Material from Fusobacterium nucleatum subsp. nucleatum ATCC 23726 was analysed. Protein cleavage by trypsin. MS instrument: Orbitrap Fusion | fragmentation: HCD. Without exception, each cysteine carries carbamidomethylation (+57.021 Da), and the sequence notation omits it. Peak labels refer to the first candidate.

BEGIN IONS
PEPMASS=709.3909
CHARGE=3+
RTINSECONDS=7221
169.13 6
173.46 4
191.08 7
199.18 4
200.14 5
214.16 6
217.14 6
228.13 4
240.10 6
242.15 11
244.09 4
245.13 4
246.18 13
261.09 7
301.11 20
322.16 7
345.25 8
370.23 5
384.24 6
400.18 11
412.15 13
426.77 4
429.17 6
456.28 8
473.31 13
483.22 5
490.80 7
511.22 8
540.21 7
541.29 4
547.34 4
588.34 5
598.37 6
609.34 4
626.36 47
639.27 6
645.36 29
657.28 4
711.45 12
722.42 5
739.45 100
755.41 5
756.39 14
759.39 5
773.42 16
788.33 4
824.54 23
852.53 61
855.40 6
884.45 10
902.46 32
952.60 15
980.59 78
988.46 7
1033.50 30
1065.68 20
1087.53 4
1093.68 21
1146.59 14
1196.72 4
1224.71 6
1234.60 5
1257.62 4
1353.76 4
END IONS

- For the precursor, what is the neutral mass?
  The expression (m/z − 1.00728) × 3 evaluates to 2125.151 Da.

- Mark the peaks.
  b6 (739.45); b8 (980.59); b7 (852.53); b5 (626.36); y8 (902.46); y9 (1033.50); y6 (645.36); a7 (824.54); b9 (1093.68); int(QGD) (301.11); a9 (1065.68); y7 (773.42); a8 (952.60); y7-NH3 (756.39); y10 (1146.59); y2 (246.18); y4 (473.31); a6 (711.45); int(GDQV) (400.18); int(IQ) (242.15); y8-H2O (884.45); y4-NH3 (456.28); y3 (345.25); int(ME) (261.09); b8^2 (490.80); int(QGDQ) (429.17); int(LM-CO) (217.14); b3 (384.24); a5 (598.37); b10 (1224.71); int(IQ-CO) (214.16); y5 (588.34); y7-H2O (755.41); b6^2 (370.23); a2 (200.14); b6-NH3 (722.42); a10 (1196.72); b7^2 (426.77); b5-NH3 (609.34); b11 (1353.76); int(DQ) (244.09); b9^2 (547.34); int(LM) (245.13); y11-NH3 (1257.62); b2 (228.13)

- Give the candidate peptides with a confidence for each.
  NLRLELIQLMEQGDQVVK
Confidence: 0.99